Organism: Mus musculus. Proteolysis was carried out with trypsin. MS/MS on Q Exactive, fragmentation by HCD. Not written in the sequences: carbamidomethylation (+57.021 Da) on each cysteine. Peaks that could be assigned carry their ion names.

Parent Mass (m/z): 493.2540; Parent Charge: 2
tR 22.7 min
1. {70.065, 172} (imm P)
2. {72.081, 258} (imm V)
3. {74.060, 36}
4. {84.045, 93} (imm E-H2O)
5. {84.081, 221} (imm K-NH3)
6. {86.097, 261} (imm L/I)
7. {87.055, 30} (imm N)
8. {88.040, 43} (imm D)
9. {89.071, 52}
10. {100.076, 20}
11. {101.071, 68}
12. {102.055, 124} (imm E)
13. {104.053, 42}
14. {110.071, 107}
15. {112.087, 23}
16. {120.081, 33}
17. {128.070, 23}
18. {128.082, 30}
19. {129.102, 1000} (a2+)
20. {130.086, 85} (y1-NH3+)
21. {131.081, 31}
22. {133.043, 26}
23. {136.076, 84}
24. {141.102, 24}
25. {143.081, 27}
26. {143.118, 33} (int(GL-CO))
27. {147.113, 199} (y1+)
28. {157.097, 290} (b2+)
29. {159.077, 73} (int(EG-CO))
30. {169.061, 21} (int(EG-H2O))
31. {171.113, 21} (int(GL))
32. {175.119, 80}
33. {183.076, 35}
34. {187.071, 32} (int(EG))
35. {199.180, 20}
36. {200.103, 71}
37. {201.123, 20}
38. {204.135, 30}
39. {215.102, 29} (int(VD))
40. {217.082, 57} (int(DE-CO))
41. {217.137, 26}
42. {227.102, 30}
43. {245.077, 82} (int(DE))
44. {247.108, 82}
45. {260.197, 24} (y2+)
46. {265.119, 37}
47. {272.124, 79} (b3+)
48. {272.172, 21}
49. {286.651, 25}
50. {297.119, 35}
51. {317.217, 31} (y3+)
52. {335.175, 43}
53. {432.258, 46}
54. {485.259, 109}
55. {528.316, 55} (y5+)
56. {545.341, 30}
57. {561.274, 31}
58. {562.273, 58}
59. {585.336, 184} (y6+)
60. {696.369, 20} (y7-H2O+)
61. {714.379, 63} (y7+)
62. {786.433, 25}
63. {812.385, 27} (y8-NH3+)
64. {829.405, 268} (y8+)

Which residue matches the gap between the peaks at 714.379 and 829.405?
The spacing comes out at 115.026. That corresponds to aspartate (D), residue mass 115.027.

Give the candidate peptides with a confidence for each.
GVDEGPNGLK (prob. 99%)

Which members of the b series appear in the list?
b2 and b3.